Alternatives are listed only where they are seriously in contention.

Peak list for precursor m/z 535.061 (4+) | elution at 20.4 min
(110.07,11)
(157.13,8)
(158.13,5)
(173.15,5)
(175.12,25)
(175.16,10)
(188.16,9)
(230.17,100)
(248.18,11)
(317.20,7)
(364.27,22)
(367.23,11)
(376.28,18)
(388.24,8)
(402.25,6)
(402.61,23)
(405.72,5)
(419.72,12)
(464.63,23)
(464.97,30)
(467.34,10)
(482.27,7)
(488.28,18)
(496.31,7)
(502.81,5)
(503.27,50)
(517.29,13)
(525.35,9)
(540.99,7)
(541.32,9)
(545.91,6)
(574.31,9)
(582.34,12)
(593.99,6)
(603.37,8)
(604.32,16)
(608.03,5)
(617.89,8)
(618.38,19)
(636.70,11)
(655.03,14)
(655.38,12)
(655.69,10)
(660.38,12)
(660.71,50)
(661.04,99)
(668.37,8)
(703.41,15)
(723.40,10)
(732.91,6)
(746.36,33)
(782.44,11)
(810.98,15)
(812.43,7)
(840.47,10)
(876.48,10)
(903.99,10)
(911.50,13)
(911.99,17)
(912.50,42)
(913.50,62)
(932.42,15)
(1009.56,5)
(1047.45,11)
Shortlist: {"[+229.1629]-SAEGGDADDK[+229.1629]K[+229.1629]K[+229.1629]": "99%"}
PTMs: a TMT 6/10/11-plex tag on the N-terminus, a TMT 6/10/11-plex tag on K10, a TMT 6/10/11-plex tag on K11 and a TMT 6/10/11-plex tag on K12
Elemental formula: C80[13C]16H161N19[15N]4O30
Calculated monoisotopic mass: 2136.2198 Da
Explained peaks: 230.17 = cleaved tag | 746.36 = b6+ | 464.97 = y6+++ iso1 | 464.63 = y6+++ | 402.61 = y4+++ | 364.27 = y3+++ | 376.28 = y1+ | 810.98 = y9++ | 932.42 = b8+ | 517.29 = b3+ | 1047.45 = b9+ | 541.32 = y9+++ iso1 | 574.31 = b4+ | 388.24 = b2+ | 540.99 = y9+++ | 317.20 = b1+ | 545.91 = y3++

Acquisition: Species listed for the study: Homo sapiens and Mus musculus. For digestion, trypsin was used. Fragmentation by HCD.